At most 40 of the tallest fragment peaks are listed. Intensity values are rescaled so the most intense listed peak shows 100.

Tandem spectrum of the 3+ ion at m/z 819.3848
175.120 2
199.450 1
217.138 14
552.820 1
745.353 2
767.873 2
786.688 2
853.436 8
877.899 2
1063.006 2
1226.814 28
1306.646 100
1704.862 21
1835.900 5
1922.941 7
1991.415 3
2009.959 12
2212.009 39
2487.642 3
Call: MLSDSSMGLLDPSVEETFRADR [strong, 90%]
Chemical formula: C102H166N28O38S2
Monoisotopic mass: 2455.1359 Da
Mass error: -1.4 ppm
Explained intensity: 80%
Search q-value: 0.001
Protein match: CREB-regulated transcription coactivator 3 (CRTC3, Q6UUV7)
Location: 597-618
Taxon: Homo sapiens
Precursor neutral mass: 2455.133 Da
Assigned peaks: 175.120 y1 | 217.138 a2 | 767.873 y13 2+ | 1063.006 y19 2+ | 1306.646 y11 | 1704.862 y15 | 1835.900 y16 | 1922.941 y17 | 2009.959 y18 | 2212.009 y20

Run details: Sample source (organism): Homo sapiens. Survey of the MHC class I immunopeptidome of primary high-grade serous ovarian cancer tumors to find tumor-specific antigens, including those from non-exonic and aberrantly expressed sequences. Each tumor was analysed separately, with some tumors injected twice; there are no treatment or control groups. Tumor homogenized in CHAPS lysis buffer; MHC class I peptides immunoprecipitated with W6/32 antibody beads, dried; nano-LC C18 56-min gradient on Q Exactive HF, data-dependent top-20 MS/MS. Sample conditions: material: ovarian tumor tissue; clinical group: high-grade serous ovarian carcinoma; extract: MHC class I immunoprecipitated peptides (W6/32). Peptides analyzed as is, no protease digest. The peptides were measured on Q Exactive HF.